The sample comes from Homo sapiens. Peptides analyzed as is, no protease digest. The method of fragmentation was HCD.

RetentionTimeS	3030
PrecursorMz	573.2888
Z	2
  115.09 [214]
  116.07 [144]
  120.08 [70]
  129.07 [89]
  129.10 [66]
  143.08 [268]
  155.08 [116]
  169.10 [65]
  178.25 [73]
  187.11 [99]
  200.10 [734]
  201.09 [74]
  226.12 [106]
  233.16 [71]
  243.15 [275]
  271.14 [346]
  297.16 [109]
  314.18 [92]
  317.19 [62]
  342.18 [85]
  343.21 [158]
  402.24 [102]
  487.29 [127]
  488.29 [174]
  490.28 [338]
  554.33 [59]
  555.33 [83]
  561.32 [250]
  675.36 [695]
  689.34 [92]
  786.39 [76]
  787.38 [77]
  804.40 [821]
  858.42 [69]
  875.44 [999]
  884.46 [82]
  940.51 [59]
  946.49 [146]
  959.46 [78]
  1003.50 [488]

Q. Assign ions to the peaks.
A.
y1: 116.07
y2: 187.11
y3: 343.21
y4: 490.28
y5: 561.32
y6: 675.36
y7: 804.40
y8: 875.44
y10: 1003.50
b2: 143.08
b3: 200.10
b4: 271.14
b5: 342.18
b10: 959.46
y2-H2O: 169.10
y7-H2O: 786.39
y7-NH3: 787.38
a2: 115.09
a4: 243.15
a5: 314.18
int. AG: 129.07
int. AE: 201.09
immonium F: 120.08

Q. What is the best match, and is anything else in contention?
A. AAGAAENAFRAP
Assignment confidence: 99%
Not ruled out: none found

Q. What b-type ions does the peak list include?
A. b2, b3, b4, b5 and b10.